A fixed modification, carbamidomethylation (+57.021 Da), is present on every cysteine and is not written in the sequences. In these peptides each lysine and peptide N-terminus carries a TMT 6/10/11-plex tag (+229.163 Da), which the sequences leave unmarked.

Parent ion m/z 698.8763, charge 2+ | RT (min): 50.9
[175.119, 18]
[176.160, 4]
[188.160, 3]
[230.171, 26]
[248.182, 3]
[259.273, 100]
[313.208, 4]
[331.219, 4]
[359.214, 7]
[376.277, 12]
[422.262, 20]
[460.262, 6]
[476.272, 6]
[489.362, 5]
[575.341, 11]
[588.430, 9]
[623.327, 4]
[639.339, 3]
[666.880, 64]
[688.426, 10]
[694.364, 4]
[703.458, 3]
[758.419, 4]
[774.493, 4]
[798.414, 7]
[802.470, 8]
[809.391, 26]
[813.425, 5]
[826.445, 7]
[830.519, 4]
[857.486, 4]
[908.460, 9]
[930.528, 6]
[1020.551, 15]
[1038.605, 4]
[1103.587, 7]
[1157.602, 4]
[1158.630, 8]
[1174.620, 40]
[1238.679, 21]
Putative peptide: M(ox)YVLNQLDR (prob. 90%)
Modified residues: oxidation on M1
Elemental formula: C58[13C]4H102N15[15N]O18S
Mass error: -0.2 ppm
Explained intensity: 34%
Bonds covered: 4 of 8
Protein match: Surfactin synthase subunit 2 (srfAB, Q04747)
Location: 2106-2114
Protein's organism: Bacillus subtilis
Observed mass: 1395.738 Da
Residues whose order the peaks leave open: L4-D8
What each peak is:
666.88 → prec-CH4SO++
230.17 → whole tag
175.12 → y1+
1020.55 → y8+
575.34 → b3-CH4SO+
688.43 → b4-CH4SO+
802.47 → b5-CH4SO+
476.27 → b2-CH4SO+
930.53 → b6-CH4SO+
758.42 → y6+
857.49 → y7+
639.34 → b3+

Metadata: Sample source (organism): Bacillus subtilis PY79. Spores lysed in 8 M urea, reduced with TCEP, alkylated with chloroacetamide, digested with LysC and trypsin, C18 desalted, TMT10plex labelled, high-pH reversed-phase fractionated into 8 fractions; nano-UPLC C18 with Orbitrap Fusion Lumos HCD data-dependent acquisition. Sample conditions: strain: PY79; material: mature spores; extract: high pH reversed-phase peptide fraction; fraction: 3. Protease: trypsin.